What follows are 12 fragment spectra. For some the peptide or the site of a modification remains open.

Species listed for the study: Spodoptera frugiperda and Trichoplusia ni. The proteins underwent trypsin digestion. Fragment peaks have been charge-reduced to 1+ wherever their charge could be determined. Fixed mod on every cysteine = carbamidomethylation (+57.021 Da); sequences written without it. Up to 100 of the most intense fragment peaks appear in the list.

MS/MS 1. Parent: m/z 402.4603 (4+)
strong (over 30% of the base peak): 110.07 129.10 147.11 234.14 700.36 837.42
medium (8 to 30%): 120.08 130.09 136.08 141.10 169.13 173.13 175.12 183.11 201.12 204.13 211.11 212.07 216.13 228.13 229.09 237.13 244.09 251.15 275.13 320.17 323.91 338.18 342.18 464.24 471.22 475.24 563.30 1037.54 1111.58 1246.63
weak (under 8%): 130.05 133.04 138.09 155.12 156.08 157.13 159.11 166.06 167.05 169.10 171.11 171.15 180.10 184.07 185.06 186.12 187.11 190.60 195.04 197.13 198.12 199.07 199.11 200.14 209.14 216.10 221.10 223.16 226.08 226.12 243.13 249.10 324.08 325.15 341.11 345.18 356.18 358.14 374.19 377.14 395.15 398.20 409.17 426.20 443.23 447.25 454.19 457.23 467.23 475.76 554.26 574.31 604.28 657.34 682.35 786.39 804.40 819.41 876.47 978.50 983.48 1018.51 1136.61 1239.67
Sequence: LNNEVSIHHVTESK - 0.99
Elemental formula: C68H111N21O24; Precursor error: +0.6 ppm
Ion assignments:
m/z 129.10: y1-H2O
m/z 110.07: imm(H)
m/z 837.42: y7
m/z 234.14: y2
m/z 700.36: y6
m/z 147.11: y1
m/z 1037.54: y9
m/z 130.09: y1-NH3
m/z 173.13: internal SI-CO
m/z 228.13: b2
m/z 464.24: y4
m/z 338.18: internal SIH
m/z 183.11: internal SI-H2O
m/z 563.30: y5
m/z 320.17: internal SIH-H2O
m/z 275.13: internal HH
m/z 237.13: internal HV
m/z 244.09: internal NE
m/z 471.22: b4
m/z 216.13: y2-H2O
m/z 475.24: internal SIHH
m/z 229.09: internal NN
m/z 342.18: b3
m/z 201.12: internal SI
m/z 211.11: b2-NH3
m/z 251.15: internal IH
m/z 226.08: internal NE-H2O
m/z 216.10: internal NE-CO
m/z 209.14: internal HV-CO
m/z 454.19: b4-NH3
m/z 345.18: y3-H2O
m/z 358.14: internal NNE
m/z 1136.61: y10
m/z 819.41: y7-H2O
m/z 467.23: internal HVTE
m/z 374.19: y13⁴⁺
m/z 325.15: b3-NH3
m/z 159.11: internal VS-CO
m/z 682.35: y6-H2O
m/z 443.23: a4
m/z 169.10: internal VS-H2O
m/z 398.20: precursor-NH3⁴⁺
m/z 187.11: internal VS
m/z 200.14: a2
m/z 223.16: internal IH-CO
m/z 475.76: y8²⁺

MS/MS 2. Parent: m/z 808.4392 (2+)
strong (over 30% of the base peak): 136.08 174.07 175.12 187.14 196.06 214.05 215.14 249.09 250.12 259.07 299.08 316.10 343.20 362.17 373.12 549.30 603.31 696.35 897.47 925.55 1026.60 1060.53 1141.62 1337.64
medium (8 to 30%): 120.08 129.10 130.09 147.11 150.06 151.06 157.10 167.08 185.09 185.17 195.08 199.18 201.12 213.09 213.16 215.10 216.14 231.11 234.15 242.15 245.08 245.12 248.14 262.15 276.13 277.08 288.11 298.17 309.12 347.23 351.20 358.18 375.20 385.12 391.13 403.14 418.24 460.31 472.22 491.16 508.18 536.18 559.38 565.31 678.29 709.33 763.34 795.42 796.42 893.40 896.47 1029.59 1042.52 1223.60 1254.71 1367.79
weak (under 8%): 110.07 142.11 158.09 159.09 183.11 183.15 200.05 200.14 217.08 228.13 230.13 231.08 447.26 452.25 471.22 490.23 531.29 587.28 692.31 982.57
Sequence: TM[Oxidation]LIDTPSSLVLGPR - 0.90
Elemental formula: C70H122N18O23S; Precursor error: -0.8 ppm
Ion assignments:
m/z 249.09: b2
m/z 362.17: b3
m/z 925.55: y9
m/z 1141.62: y11
m/z 175.12: y1
m/z 1026.60: y10
m/z 1254.71: y12
m/z 1367.79: y13
m/z 185.09: b2-CH4SO
m/z 158.09: y1-NH3
m/z 231.08: b2-H2O

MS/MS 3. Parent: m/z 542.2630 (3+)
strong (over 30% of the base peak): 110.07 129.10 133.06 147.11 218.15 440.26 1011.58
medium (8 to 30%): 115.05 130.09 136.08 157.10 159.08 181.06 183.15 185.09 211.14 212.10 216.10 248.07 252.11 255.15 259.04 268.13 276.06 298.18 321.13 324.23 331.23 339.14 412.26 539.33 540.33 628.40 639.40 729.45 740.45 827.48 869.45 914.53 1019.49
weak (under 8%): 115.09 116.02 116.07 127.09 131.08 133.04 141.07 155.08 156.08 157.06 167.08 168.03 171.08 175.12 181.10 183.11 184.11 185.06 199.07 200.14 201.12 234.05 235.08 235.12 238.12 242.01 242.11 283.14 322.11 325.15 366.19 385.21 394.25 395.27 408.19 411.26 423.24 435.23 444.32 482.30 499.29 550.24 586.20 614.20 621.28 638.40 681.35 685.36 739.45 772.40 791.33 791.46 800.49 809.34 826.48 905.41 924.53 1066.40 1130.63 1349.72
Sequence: DCSNHPNATSPLLAK - 0.99
Elemental formula: C67H109N21O24S; Precursor error: -0.2 ppm
Ion assignments:
m/z 110.07: imm(H)
m/z 1011.58: y10
m/z 129.10: y1-H2O
m/z 218.15: y2
m/z 147.11: y1
m/z 321.13: internal SNH-H2O
m/z 331.23: y3
m/z 130.09: y1-NH3
m/z 339.14: internal SNH
m/z 628.40: y6
m/z 276.06: b2
m/z 248.07: a2
m/z 324.23: internal PLL
m/z 298.18: internal SPL
m/z 729.45: y7
m/z 914.53: y9
m/z 283.14: internal PNA
m/z 200.14: y2-H2O
m/z 133.04: imm(C(cam))
m/z 444.32: y4
m/z 395.27: internal PLLA
m/z 1349.72: y13
m/z 800.49: y8
m/z 586.20: a5
m/z 201.12: y2-NH3
m/z 614.20: b5
m/z 1130.63: y11-H2O
m/z 1066.40: b10-H2O
m/z 411.26: internal SPLL

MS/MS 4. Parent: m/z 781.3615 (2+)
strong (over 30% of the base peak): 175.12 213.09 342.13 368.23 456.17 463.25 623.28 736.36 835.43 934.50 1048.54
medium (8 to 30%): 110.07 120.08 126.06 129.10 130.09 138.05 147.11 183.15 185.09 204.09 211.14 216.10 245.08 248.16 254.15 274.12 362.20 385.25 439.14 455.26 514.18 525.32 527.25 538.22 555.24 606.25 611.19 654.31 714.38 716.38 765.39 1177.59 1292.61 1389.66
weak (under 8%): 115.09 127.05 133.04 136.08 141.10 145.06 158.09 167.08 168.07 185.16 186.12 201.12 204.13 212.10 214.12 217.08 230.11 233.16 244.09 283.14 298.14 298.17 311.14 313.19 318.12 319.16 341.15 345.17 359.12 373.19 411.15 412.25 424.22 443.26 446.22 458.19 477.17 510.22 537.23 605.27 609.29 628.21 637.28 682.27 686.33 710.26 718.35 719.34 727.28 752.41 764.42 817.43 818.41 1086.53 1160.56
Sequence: GDPDENVVLCTNTK - 0.99
Elemental formula: C63H104N18O26S; Precursor error: -0.3 ppm
Ion assignments:
m/z 835.43: y7
m/z 736.36: y6
m/z 213.09: internal DP
m/z 623.28: y5
m/z 342.13: internal PDE
m/z 456.17: internal PDEN
m/z 463.25: y4
m/z 1048.54: y9
m/z 934.50: y8
m/z 555.24: internal PDENV
m/z 185.09: internal DP-CO
m/z 362.20: y3
m/z 1177.59: y10
m/z 129.10: y1-H2O
m/z 1292.61: y11
m/z 147.11: y1
m/z 611.19: b6-NH3
m/z 248.16: y2
m/z 1389.66: y12
m/z 514.18: b5
m/z 130.09: y1-NH3
m/z 606.25: y5-NH3
m/z 274.12: internal LC
m/z 245.08: internal DE
m/z 216.10: internal TN
m/z 654.31: internal PDENVV
m/z 727.28: b7
m/z 710.26: b7-NH3
m/z 345.17: y3-NH3
m/z 186.12: internal NV-CO
m/z 446.22: y4-NH3
m/z 818.41: y7-NH3
m/z 214.12: internal NV
m/z 244.09: internal EN
m/z 133.04: imm(C(cam))
m/z 313.19: internal NVV
m/z 359.12: internal DEN
m/z 686.33: y12-H2O²⁺
m/z 217.08: internal DE-CO
m/z 718.35: y6-H2O
m/z 719.34: y6-NH3
m/z 458.19: internal DENV
m/z 605.27: y5-H2O
m/z 1160.56: y10-NH3
m/z 817.43: y7-H2O
m/z 477.17: internal CTNT
m/z 373.19: internal VLC
m/z 145.06: a2

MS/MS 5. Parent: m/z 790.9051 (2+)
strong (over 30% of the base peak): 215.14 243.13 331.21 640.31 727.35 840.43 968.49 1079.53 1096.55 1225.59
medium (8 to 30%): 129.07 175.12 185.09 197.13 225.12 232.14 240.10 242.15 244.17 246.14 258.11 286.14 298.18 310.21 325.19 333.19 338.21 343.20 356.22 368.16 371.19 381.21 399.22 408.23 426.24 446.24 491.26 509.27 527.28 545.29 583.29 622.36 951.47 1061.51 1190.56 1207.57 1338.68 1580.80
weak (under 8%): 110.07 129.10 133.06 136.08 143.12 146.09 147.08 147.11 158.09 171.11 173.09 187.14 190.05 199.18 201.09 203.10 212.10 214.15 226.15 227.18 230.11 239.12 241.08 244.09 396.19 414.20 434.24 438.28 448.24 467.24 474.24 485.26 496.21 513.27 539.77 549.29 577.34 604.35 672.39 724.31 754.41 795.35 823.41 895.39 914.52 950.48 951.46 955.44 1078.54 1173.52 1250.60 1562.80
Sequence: ELIEQQLSGHDVGR - 0.99
Elemental formula: C66H109N21O24; Precursor error: +0.1 ppm
Ion assignments:
m/z 243.13: b2
m/z 215.14: a2
m/z 727.35: y7
m/z 331.21: y3
m/z 840.43: y8
m/z 1225.59: y11
m/z 968.49: y9
m/z 1079.53: y10-NH3
m/z 1096.55: y10
m/z 232.14: y2
m/z 240.10: internal EQ-H2O
m/z 1207.57: y11-H2O
m/z 446.24: y4
m/z 951.47: y9-NH3
m/z 175.12: y1
m/z 1338.68: y12
m/z 338.21: b3-H2O
m/z 1580.80: precursor
m/z 356.22: b3
m/z 225.12: b2-H2O
m/z 258.11: internal EQ
m/z 242.15: internal QL
m/z 583.29: y5
m/z 371.19: internal IEQ
m/z 539.77: y10-H2O²⁺
m/z 485.26: b4
m/z 110.07: imm(H)
m/z 950.48: y9-H2O
m/z 230.11: internal EQ-CO
m/z 199.18: internal LI-CO
m/z 1078.54: y10-H2O
m/z 214.15: internal QL-CO
m/z 158.09: y1-NH3
m/z 227.18: internal LI
m/z 823.41: y8-NH3
m/z 1250.60: b11

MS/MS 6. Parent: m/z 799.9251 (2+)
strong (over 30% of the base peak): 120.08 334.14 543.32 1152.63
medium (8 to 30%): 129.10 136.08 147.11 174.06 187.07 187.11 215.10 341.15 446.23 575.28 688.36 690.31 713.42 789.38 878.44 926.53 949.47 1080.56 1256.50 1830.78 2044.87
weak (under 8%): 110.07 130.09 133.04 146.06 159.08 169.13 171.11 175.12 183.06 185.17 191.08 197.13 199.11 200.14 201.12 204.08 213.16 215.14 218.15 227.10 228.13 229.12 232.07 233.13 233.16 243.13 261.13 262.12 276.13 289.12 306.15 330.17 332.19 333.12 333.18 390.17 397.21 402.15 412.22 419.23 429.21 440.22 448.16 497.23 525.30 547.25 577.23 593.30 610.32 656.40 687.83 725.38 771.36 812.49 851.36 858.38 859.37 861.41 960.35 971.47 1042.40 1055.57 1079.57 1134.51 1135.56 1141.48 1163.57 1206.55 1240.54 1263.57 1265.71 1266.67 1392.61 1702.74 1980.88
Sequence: GEFLPENVGIPLGEK - 0.99
Elemental formula: C73H115N17O23; Precursor error: +0.3 ppm; Source protein: MOXD1 homolog 1 (LOC118271857, A0A9R0DLZ4)
Ion assignments:
m/z 1152.63: y11
m/z 120.08: imm(F)
m/z 334.14: b3
m/z 543.32: y5
m/z 187.07: b2
m/z 713.42: y7
m/z 341.15: internal PEN
m/z 147.11: y1
m/z 926.53: y9
m/z 129.10: y1-H2O
m/z 610.32: internal PENVGI
m/z 227.10: internal PE
m/z 440.22: internal PENV
m/z 333.18: y3
m/z 130.09: y1-NH3
m/z 812.49: y8
m/z 397.21: internal PLGE
m/z 1265.71: y12
m/z 199.11: internal PE-CO
m/z 306.15: a3
m/z 497.23: internal PENVG
m/z 525.30: y5-H2O
m/z 1266.67: b12
m/z 159.08: a2
m/z 171.11: internal GI
m/z 1055.57: y10
m/z 429.21: b4-H2O
m/z 656.40: y6

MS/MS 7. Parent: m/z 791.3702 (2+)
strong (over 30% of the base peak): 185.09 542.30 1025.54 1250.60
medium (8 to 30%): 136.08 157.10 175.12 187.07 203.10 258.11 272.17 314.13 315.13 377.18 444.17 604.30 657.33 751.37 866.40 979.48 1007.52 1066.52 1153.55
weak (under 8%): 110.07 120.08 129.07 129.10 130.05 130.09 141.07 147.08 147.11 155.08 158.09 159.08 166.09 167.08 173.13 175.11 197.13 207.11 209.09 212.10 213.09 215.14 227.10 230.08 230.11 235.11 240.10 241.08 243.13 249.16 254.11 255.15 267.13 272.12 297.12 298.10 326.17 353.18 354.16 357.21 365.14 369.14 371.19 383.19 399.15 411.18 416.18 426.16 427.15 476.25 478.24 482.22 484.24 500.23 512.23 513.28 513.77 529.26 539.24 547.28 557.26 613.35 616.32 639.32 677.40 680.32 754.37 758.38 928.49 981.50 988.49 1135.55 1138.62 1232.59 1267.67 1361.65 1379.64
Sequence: TTEPSSLDFGAVSDR - 0.99
Elemental formula: C66H104N18O27; Precursor error: -3.8 ppm
Ion assignments:
m/z 1250.60: y12
m/z 185.09: b2-H2O
m/z 751.37: y7
m/z 866.40: y8
m/z 175.12: y1
m/z 604.30: y6
m/z 1153.55: y11
m/z 1066.52: y10
m/z 314.13: b3-H2O
m/z 377.18: y3
m/z 203.10: b2
m/z 979.48: y9
m/z 254.11: internal PSS-H2O
m/z 120.08: imm(F)
m/z 175.11: a2
m/z 476.25: y4
m/z 272.12: internal PSS
m/z 1232.59: y12-H2O
m/z 411.18: b4-H2O
m/z 547.28: y5
m/z 1379.64: y13
m/z 158.09: y1-NH3
m/z 1135.55: y11-H2O

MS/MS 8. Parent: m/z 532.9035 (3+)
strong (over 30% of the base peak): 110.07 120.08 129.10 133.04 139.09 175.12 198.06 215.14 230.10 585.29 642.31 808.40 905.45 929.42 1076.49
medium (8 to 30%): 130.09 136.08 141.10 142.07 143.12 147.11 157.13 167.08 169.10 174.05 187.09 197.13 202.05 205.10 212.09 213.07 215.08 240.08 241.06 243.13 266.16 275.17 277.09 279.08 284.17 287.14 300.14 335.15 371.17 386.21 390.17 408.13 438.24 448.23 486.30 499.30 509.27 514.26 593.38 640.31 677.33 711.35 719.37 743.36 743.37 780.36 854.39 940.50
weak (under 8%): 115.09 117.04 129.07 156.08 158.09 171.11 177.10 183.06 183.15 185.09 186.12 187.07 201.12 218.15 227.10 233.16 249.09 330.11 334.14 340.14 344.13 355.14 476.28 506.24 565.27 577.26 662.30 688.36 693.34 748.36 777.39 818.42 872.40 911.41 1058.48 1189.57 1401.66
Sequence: M[Oxidation]MEIFGETGHLCR - 0.60 or MM[Oxidation]EIFGETGHLCR - 0.35
Source protein: 2-hydroxyacyl-CoA lyase (LOC118271809, A0A9R0ELX8)
Ion assignments under the best match:
m/z 110.07: imm(H)
m/z 1076.49: y9
m/z 133.04: imm(C(cam))
m/z 929.42: y8
m/z 120.08: imm(F)
m/z 175.12: y1
m/z 585.29: y4
m/z 642.31: y5
m/z 743.36: y6
m/z 448.23: y3
m/z 279.08: b2
m/z 215.08: b2-CH4SO
m/z 335.15: y2
m/z 854.39: y7-H2O
m/z 408.13: b3
m/z 344.13: b3-CH4SO
m/z 1189.57: y10
m/z 1058.48: y9-H2O
m/z 911.41: y8-H2O
m/z 158.09: y1-NH3
m/z 334.14: internal FGE
m/z 872.40: y7

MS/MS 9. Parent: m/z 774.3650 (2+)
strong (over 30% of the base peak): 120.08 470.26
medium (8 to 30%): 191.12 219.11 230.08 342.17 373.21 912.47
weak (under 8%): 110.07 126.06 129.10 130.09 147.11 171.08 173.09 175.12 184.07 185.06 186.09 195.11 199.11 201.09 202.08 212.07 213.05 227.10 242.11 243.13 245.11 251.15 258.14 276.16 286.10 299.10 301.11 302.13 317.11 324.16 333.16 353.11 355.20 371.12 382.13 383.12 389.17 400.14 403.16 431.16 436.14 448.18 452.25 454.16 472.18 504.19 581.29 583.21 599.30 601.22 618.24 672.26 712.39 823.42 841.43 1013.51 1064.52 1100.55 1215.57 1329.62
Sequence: FANDSTAEIEPPEK - 0.99
Elemental formula: C67H102N16O26; Precursor error: +0.2 ppm
Ion assignments:
m/z 470.26: y4
m/z 120.08: imm(F)
m/z 191.12: a2
m/z 219.11: b2
m/z 373.21: y3
m/z 230.08: internal ND
m/z 912.47: y8
m/z 452.25: y4-H2O
m/z 581.29: y5-H2O
m/z 841.43: y7
m/z 599.30: y5
m/z 324.16: internal EPP
m/z 1013.51: y9
m/z 227.10: internal EP
m/z 1100.55: y10
m/z 448.18: b4
m/z 712.39: y6
m/z 147.11: y1
m/z 301.11: internal AND
m/z 333.16: b3
m/z 186.09: internal AN
m/z 129.10: y1-H2O
m/z 258.14: y2-H2O
m/z 202.08: internal ND-CO
m/z 299.10: internal NDS-H2O
m/z 317.11: internal NDS
m/z 1215.57: y11
m/z 1329.62: y12
m/z 199.11: internal EP-CO
m/z 130.09: y1-NH3
m/z 276.16: y2
m/z 201.09: internal AE
m/z 355.20: y3-H2O
m/z 195.11: internal PP
m/z 302.13: internal TAE
m/z 823.42: y7-H2O
m/z 389.17: internal STAE
m/z 243.13: internal EI
m/z 173.09: internal TA
m/z 431.16: b4-NH3

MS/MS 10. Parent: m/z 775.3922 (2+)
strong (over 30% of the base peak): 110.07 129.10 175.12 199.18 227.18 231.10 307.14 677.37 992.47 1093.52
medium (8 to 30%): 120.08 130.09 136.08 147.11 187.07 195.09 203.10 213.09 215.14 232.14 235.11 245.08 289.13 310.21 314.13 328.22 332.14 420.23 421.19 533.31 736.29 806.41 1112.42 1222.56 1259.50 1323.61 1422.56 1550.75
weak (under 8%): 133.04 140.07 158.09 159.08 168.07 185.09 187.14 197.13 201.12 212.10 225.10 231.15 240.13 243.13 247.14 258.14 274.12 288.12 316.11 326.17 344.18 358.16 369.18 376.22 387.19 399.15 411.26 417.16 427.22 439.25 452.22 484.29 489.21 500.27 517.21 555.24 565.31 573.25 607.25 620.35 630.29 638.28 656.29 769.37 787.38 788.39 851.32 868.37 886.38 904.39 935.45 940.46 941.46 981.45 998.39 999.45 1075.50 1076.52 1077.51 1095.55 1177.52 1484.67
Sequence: LLTETGEEGSLICK - 0.99
Elemental formula: C65H112N16O25S; Precursor error: -0.4 ppm
Ion assignments:
m/z 199.18: a2
m/z 307.14: y2
m/z 227.18: b2
m/z 129.10: y1-H2O
m/z 992.47: y9
m/z 1093.52: y10
m/z 231.10: internal TE
m/z 677.37: y6
m/z 420.23: y3
m/z 203.10: internal TE-CO
m/z 806.41: y7
m/z 1323.61: y12
m/z 147.11: y1
m/z 310.21: b3-H2O
m/z 328.22: b3
m/z 215.14: internal LT
m/z 533.31: y4
m/z 1222.56: y11
m/z 213.09: internal TE-H2O
m/z 314.13: internal TET-H2O
m/z 130.09: y1-NH3
m/z 332.14: internal TET
m/z 187.07: internal GE
m/z 289.13: y2-H2O
m/z 197.13: internal LT-H2O
m/z 935.45: y8
m/z 326.17: internal LTE-H2O
m/z 288.12: internal ETG
m/z 620.35: y5
m/z 274.12: internal IC
m/z 258.14: internal GSL
m/z 159.08: internal TG
m/z 439.25: b4-H2O
m/z 187.14: internal LT-CO
m/z 788.39: y7-H2O
m/z 133.04: imm(C(cam))
m/z 240.13: internal GSL-H2O
m/z 417.16: internal ETGE
m/z 344.18: internal LTE
m/z 316.11: internal GEE
m/z 387.19: internal EGSL
m/z 201.12: internal SL
m/z 1075.50: y10-H2O

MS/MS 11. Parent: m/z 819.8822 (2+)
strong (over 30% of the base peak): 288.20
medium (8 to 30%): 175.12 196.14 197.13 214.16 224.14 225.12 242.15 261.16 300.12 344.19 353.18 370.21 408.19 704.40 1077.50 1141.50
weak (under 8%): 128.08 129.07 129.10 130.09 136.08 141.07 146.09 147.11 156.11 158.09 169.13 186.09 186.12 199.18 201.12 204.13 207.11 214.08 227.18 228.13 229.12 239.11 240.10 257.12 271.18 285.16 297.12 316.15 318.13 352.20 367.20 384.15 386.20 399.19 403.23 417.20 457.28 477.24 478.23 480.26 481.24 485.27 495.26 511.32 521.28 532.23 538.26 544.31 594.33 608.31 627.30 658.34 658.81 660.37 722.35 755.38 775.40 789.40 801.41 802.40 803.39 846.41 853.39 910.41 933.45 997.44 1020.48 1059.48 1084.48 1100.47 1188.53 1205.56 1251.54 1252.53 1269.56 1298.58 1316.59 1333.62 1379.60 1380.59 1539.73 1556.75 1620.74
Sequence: QLQQGSSGMNSLM[Oxidation]GGK - 0.99
Elemental formula: C64H111N21O25S2; Precursor error: -0.2 ppm; Source protein: Signal recognition particle 54 kDa protein (LOC118275903, A0A2H1W1X2)
Ion assignments:
m/z 214.16: a2
m/z 261.16: y3
m/z 353.18: b3-NH3
m/z 1077.50: y12-CH4SO
m/z 408.19: y4
m/z 224.14: b2-H2O
m/z 242.15: b2
m/z 370.21: b3
m/z 1141.50: y12
m/z 344.19: y4-CH4SO
m/z 225.12: b2-NH3
m/z 129.10: y1-H2O
m/z 910.41: y9
m/z 933.45: y10-CH4SO
m/z 846.41: y9-CH4SO
m/z 352.20: b3-H2O
m/z 997.44: y10
m/z 722.35: y7
m/z 147.11: y1
m/z 608.31: y6
m/z 544.31: y6-CH4SO
m/z 1084.48: y11
m/z 1020.48: y11-CH4SO
m/z 1252.53: y13-NH3
m/z 538.26: b5-NH3
m/z 204.13: y2
m/z 457.28: y5-CH4SO
m/z 521.28: y5
m/z 1379.60: y14-H2O
m/z 1205.56: y13-CH4SO
m/z 130.09: y1-NH3
m/z 481.24: b4-NH3
m/z 480.26: b4-H2O
m/z 853.39: y8
m/z 1251.54: y13-H2O
m/z 1333.62: y14-CH4SO
m/z 1380.59: y14-NH3
m/z 789.40: y8-CH4SO
m/z 186.12: y2-H2O
m/z 1100.47: b11-H2O
m/z 1269.56: y13

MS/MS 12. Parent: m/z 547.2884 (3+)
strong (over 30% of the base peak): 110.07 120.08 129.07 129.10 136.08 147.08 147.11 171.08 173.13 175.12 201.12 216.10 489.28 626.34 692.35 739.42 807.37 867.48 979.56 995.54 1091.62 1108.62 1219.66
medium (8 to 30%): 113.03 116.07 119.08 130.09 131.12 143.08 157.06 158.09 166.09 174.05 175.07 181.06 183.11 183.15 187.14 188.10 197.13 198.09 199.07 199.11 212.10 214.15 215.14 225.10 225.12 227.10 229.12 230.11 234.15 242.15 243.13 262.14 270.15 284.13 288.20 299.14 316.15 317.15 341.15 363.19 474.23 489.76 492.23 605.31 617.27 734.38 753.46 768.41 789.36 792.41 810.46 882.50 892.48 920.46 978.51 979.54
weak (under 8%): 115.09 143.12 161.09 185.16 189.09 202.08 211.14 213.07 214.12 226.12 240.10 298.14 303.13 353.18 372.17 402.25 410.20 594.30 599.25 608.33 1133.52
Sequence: TNSTQLQGALHSNLR - 0.99
Elemental formula: C67H114N24O24; Precursor error: -0.2 ppm
Ion assignments:
m/z 867.48: y8
m/z 626.34: y5
m/z 110.07: imm(H)
m/z 995.54: y9
m/z 216.10: b2
m/z 489.28: y4
m/z 175.12: y1
m/z 739.42: y6
m/z 1108.62: y10
m/z 1219.66: y11-NH3
m/z 489.76: y9-NH3²⁺
m/z 199.07: b2-NH3
m/z 299.14: internal STQ-H2O
m/z 242.15: internal GAL
m/z 810.46: y7
m/z 317.15: internal STQ
m/z 188.10: a2
m/z 288.20: y2
m/z 978.51: y9-NH3
m/z 158.09: y1-NH3
m/z 198.09: b2-H2O
m/z 608.33: y5-H2O
m/z 402.25: y3
m/z 303.13: b3